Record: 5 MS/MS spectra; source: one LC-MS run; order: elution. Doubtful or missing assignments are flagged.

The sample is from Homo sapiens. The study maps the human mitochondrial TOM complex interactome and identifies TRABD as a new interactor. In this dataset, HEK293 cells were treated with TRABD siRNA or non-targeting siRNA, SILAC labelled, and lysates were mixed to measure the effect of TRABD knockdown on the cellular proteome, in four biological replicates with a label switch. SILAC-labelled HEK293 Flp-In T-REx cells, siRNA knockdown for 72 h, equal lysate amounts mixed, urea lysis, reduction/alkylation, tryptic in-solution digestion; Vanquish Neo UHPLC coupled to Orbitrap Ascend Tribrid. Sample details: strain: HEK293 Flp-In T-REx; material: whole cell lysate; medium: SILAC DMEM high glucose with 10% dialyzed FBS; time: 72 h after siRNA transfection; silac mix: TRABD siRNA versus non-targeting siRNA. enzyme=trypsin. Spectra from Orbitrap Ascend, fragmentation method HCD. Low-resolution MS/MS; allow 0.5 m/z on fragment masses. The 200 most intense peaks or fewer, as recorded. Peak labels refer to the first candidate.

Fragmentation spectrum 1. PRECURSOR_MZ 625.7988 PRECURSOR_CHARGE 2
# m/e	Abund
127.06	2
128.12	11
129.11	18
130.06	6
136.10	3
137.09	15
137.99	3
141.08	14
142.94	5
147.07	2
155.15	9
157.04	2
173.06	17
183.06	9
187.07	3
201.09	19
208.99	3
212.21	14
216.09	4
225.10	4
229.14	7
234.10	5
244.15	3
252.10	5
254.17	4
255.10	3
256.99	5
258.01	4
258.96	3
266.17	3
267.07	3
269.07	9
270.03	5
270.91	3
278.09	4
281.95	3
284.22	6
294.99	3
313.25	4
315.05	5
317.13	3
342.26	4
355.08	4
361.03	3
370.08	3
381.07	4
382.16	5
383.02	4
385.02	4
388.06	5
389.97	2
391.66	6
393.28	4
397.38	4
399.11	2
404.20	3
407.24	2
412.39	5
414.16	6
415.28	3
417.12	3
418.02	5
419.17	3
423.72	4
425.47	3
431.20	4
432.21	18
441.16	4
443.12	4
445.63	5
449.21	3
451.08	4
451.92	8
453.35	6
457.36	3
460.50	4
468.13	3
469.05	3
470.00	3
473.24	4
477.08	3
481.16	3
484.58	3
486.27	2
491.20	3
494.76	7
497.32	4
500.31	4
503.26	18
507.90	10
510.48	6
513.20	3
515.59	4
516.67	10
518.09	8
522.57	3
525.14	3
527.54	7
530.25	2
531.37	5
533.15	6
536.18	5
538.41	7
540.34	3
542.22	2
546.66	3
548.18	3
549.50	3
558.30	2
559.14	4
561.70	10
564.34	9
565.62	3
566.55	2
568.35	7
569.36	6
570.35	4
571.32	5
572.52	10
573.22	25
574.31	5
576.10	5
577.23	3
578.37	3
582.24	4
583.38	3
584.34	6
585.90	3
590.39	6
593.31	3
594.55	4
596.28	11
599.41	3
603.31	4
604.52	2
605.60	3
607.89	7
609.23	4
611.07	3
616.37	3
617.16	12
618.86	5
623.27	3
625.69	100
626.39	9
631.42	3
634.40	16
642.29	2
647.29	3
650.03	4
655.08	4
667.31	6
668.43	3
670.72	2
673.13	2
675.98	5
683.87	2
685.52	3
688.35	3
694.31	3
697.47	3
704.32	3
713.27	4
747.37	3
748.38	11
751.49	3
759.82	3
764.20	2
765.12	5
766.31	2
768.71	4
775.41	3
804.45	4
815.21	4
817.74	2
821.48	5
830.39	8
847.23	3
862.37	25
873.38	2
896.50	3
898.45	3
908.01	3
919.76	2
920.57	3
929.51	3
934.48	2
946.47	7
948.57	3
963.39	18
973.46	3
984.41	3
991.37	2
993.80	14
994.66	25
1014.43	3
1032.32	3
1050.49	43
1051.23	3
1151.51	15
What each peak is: 136.10 (imm(Y)) | 137.09 (y1-H2O) | 155.15 (y1) | 173.06 (a2) | 183.06 (b2-H2O) | 201.09 (b2) | 252.10 (y2-NH3) | 269.07 (y2) | 432.21 (y3) | 503.26 (y4 or b5) | 634.40 (y5) | 748.38 (y6) | 862.37 (y7) | 963.39 (y8) | 1050.49 (y9) | 1151.51 (y10)
Shortlist:
1) VTSTNNMAYNK(+8) 99%
Mods: a heavy SILAC label on K11
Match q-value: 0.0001
Order not fixed by the main ion series: M7-A8

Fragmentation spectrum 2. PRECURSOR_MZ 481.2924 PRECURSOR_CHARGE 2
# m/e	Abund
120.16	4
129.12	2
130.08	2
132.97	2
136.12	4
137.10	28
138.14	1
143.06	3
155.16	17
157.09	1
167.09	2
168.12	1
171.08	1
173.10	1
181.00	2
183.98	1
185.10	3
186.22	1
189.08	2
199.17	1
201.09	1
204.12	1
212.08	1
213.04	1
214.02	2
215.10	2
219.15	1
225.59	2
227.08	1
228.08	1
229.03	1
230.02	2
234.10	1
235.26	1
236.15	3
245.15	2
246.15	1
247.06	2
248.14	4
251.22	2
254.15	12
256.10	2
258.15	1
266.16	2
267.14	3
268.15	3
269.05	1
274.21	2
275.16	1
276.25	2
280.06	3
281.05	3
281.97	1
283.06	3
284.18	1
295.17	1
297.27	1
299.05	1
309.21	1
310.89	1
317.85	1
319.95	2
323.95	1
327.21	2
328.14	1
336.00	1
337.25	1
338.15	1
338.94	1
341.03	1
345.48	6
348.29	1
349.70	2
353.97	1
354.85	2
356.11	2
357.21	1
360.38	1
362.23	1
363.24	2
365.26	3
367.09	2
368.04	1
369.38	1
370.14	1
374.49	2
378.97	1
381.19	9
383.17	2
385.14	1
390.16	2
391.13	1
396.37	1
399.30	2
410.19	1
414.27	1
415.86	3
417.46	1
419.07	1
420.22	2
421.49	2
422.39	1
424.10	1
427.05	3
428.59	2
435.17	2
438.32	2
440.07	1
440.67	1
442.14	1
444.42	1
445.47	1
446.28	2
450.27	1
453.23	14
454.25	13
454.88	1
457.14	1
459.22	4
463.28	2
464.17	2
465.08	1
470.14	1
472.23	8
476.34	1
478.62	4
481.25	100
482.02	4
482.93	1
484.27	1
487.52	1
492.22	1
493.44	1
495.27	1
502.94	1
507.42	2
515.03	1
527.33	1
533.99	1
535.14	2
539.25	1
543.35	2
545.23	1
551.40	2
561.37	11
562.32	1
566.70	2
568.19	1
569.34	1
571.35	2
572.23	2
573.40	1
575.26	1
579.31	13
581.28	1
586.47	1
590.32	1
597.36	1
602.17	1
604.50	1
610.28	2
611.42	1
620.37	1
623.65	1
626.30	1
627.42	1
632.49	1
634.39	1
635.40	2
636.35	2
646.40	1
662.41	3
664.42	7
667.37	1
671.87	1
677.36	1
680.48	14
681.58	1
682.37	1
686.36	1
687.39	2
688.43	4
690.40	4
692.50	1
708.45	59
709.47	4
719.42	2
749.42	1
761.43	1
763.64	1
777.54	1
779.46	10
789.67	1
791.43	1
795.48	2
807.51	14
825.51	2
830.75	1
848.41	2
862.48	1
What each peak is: 137.10 (y1-H2O) | 155.16 (y1) | 254.15 (y2) | 381.19 (b3) | 383.17 (y3) | 472.23 (precursor-H2O(2+)) | 561.37 (b5-H2O) | 562.32 (b5-H2O 13C) | 579.31 (b5) | 664.42 (y6-H2O) | 680.48 (a6) | 708.45 (b6) | 709.47 (b6 13C) | 779.46 (a7) | 807.51 (b7)
Shortlist:
1) R(+10)LTPTEVK(+8) 99%
Mods: a heavy SILAC label on R1 and a heavy SILAC label on K8
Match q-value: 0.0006
Order not fixed by the main ion series: R1-T3, P4-T5

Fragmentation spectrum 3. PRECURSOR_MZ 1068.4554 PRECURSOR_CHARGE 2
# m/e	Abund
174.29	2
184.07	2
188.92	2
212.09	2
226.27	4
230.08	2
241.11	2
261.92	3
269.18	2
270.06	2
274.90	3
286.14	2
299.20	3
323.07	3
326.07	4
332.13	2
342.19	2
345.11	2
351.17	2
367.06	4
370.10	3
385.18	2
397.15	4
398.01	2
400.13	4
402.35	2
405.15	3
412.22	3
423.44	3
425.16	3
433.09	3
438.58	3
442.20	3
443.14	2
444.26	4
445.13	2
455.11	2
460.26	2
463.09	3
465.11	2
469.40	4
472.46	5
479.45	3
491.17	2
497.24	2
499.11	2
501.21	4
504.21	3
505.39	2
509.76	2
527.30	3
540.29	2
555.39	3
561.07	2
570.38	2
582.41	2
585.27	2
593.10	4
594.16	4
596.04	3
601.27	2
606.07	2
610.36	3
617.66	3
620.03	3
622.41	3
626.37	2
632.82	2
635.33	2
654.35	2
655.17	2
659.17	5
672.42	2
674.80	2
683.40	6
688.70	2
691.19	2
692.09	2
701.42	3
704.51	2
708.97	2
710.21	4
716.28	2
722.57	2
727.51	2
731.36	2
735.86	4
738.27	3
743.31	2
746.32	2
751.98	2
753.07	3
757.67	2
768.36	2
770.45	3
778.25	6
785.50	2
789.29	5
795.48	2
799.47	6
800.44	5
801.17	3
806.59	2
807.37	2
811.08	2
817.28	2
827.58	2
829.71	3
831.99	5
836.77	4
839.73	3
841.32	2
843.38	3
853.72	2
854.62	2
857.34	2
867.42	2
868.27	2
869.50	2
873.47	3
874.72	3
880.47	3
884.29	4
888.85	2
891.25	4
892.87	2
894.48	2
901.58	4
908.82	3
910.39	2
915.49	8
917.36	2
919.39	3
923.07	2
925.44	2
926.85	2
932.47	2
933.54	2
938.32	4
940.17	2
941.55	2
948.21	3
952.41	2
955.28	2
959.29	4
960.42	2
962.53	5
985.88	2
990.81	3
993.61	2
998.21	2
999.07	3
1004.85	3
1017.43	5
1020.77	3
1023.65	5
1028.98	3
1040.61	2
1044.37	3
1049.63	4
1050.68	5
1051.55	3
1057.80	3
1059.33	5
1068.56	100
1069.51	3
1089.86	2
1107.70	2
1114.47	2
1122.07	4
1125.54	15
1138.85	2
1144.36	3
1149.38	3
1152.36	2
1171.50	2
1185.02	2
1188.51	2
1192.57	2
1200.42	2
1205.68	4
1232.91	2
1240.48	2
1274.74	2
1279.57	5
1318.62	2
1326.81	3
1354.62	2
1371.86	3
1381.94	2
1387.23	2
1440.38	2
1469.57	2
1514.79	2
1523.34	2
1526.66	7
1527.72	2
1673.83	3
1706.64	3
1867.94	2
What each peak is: 188.92 (b2) | 286.14 (b3-NH3) | 299.20 (y3) | 412.22 (y4) | 463.09 (b4) | 610.36 (b5) | 701.42 (y6) | 868.27 (a8) | 915.49 (y8) | 1059.33 (precursor-H2O(2+)) | 1125.54 (y10) | 1240.48 (y11) | 1354.62 (y12) | 1469.57 (y13) | 1526.66 (y14) | 1527.72 (y14 13C) | 1673.83 (y15) | 1706.64 (b15-H2O)
Shortlist:
1) STNC(cam)FGDNDPIDVC(cam)EIGSK(+8) 99%
Mods: carbamidomethylation on C4, carbamidomethylation on C14 and a heavy SILAC label on K19
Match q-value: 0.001
Order not fixed by the main ion series: S1-T2, N3-C4, P10-I11, D12-V13, C14-E15, G17-K19

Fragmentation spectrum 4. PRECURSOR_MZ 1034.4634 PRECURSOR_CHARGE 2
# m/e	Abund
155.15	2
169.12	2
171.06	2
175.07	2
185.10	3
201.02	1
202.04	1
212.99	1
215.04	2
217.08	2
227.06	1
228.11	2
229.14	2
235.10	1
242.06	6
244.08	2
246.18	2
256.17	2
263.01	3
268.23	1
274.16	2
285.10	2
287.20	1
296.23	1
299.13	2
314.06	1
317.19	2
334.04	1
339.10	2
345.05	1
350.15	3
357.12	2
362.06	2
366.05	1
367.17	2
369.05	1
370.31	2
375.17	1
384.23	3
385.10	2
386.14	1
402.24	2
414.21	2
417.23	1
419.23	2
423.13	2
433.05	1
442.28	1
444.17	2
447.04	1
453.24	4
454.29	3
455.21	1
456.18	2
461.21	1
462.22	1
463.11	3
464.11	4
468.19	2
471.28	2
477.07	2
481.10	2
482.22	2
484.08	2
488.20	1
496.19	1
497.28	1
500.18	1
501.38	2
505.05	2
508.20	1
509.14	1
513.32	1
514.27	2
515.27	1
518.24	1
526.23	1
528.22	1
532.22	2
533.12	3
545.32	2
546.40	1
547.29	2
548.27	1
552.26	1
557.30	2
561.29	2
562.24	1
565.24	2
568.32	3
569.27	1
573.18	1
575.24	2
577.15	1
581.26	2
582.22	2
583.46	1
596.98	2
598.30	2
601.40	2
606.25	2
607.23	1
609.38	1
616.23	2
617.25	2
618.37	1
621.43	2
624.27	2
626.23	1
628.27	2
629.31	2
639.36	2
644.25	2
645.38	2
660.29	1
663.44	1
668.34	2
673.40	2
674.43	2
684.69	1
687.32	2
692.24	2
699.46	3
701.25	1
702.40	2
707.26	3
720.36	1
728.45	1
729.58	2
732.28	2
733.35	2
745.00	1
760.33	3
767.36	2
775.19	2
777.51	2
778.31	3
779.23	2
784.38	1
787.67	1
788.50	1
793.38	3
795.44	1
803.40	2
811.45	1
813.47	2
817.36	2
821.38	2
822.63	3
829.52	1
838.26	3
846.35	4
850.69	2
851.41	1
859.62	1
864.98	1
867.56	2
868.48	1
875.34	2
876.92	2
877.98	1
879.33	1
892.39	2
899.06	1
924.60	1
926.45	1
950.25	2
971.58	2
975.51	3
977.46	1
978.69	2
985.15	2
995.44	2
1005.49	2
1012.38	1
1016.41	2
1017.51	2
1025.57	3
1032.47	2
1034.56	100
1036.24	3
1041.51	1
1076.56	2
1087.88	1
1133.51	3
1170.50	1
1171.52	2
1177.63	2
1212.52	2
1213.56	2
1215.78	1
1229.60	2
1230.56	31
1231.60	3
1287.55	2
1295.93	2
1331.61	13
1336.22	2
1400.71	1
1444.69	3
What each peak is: 155.15 (y1) | 235.10 (a2) | 263.01 (b2) | 350.15 (b3) | 453.24 (y4) | 464.11 (b4) | 568.32 (y5) | 624.27 (b5) | 699.46 (y6) | 821.38 (b7-NH3) | 838.26 (b7) | 846.35 (y7) | 975.51 (y8) | 1025.57 (precursor-H2O(2+)) | 1133.51 (y10) | 1212.52 (y11-H2O) | 1213.56 (y11-NH3) | 1230.56 (y11) | 1231.60 (y11 13C) | 1331.61 (y12) | 1444.69 (y13)
Shortlist:
1) FDSNC(cam)ITPGTEFMDNLAK(+8) 99%
Mods: carbamidomethylation on C5 and a heavy SILAC label on K18
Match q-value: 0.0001
Order not fixed by the main ion series: F1-D2, G9-T10, N15-A17

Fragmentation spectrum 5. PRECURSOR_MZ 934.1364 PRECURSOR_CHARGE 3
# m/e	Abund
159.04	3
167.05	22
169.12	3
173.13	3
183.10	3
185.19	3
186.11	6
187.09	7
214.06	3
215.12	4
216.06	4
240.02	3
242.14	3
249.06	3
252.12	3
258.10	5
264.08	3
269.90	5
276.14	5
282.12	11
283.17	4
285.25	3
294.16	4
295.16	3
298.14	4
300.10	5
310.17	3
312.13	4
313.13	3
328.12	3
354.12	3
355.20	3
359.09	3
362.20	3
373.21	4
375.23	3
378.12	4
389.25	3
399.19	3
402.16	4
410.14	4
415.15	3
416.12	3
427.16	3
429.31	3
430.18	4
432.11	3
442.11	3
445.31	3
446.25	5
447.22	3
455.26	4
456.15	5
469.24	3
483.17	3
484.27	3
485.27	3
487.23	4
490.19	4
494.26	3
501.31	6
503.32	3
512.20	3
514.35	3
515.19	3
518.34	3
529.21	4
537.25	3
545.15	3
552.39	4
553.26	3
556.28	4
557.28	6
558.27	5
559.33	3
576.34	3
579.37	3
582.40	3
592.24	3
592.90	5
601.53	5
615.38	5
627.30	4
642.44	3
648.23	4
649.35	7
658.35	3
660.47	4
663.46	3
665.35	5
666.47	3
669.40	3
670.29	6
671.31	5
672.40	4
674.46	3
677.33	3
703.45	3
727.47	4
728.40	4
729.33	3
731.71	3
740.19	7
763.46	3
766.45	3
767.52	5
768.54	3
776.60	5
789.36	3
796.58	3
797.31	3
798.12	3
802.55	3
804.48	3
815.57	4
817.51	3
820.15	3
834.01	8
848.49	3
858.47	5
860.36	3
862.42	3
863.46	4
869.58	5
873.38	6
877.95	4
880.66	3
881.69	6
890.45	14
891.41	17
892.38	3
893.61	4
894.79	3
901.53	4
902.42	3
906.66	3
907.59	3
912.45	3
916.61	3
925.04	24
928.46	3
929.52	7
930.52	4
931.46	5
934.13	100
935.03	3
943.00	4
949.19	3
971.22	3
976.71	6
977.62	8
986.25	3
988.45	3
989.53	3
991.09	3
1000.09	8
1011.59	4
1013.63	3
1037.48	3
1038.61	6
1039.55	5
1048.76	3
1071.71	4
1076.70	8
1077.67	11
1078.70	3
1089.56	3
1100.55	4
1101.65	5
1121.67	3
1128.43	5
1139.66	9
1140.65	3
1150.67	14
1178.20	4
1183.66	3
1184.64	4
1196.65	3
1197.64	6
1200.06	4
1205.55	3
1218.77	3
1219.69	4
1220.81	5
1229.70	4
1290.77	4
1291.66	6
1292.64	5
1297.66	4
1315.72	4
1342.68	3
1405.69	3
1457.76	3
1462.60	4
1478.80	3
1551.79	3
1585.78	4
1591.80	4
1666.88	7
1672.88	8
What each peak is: 159.04 (a2) | 187.09 (b2) | 373.21 (y3) | 402.16 (b4) | 501.31 (b5) | 615.38 (y5) | 834.01 (y14(2+)) | 858.47 (y7) | 869.58 (y15(2+)) | 943.00 (y16(2+)) | 1000.09 (y18(2+)) | 1100.55 (y9) | 1150.67 (y21(2+)) | 1229.70 (y10) | 1342.68 (y11) | 1666.88 (y14)
Shortlist:
1) DATNVGDEGGFAPNILENKE(cam)GLELLK 40%
2) DATNVGDEGGFAPNILENKEGLE(cam)LLK 15%
3) DATNVGDEGGFAPNILENKEGLELLK(cam) 5%
4) DATNVGDEGGFAPNILENK(cam)EGLELLK 5%
5) anything else 35%
Too few site-determining ions to place the modification firmly.